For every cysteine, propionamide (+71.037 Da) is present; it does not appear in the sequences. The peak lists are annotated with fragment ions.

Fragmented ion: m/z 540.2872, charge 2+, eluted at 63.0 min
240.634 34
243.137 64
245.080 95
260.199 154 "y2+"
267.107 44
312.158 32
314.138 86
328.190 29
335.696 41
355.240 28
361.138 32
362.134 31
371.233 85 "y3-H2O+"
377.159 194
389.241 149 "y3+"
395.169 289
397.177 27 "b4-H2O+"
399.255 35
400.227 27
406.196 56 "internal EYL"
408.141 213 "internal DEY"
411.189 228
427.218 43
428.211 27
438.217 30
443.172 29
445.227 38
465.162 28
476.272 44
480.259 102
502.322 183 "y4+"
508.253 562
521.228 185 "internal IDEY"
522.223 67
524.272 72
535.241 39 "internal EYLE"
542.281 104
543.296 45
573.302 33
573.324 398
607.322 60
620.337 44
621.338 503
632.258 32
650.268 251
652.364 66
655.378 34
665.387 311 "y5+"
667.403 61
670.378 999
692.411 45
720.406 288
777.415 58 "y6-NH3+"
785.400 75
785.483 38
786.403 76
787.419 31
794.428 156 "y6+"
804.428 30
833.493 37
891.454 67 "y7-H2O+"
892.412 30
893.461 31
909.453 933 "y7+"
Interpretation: GIDEYLELK - 0.99
Monoisotopic mass: 1078.5546 Da
Bond coverage: 6 of 8
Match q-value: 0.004
Peptide ends: one end was not made by the enzyme
Residues the ladder does not order: G1-I2, L8-K9

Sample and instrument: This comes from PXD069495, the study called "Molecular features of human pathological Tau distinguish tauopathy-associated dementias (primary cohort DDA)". Source species: Homo sapiens. The protease here was trypsin. What were the spectra measured on? timsTOF Pro.